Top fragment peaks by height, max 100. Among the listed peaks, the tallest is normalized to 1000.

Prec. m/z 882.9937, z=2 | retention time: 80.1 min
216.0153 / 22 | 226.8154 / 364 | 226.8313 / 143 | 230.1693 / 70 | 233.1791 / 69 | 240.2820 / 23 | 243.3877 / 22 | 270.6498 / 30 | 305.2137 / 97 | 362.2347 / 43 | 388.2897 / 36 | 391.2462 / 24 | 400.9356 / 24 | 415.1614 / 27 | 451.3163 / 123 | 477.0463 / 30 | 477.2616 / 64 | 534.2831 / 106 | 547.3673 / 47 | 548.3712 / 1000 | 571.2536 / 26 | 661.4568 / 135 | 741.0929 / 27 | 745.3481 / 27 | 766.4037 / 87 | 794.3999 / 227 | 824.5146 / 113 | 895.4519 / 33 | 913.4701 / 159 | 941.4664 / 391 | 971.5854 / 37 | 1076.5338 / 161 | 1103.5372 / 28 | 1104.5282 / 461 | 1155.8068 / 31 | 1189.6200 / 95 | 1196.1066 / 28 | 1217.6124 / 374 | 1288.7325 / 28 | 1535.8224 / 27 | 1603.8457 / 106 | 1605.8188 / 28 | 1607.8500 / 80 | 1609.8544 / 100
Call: [TMTpro]-GS[Formyl]GPYFYLPK[TMTpro]
Match probability: 90%
Molecular formula: C73[13C]14H127N13[15N]4O21; Monoisotopic mass: 1763.9744 Da; Intensity explained: 72%; Backbone bonds with an ion: 8 of 9; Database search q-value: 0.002
Assigned peaks:
* 451.3163 = y1
* 548.3712 = y2
* 661.4568 = y3
* 824.5146 = y4
* 971.5854 = y5
* 1288.7325 = y8
* 362.2347 = b1
* 477.2616 = b2
* 534.2831 = b3
* 794.3999 = b5
* 941.4664 = b6
* 1104.5282 = b7
* 1217.6124 = b8
* 766.4037 = a5
* 913.4701 = a6
* 1076.5338 = a7
* 1189.6200 = a8
* 571.2536 = int PYFY
* 305.2137 = cleaved tag

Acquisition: The digesting enzyme was trypsin. Spectra from Orbitrap Fusion Lumos.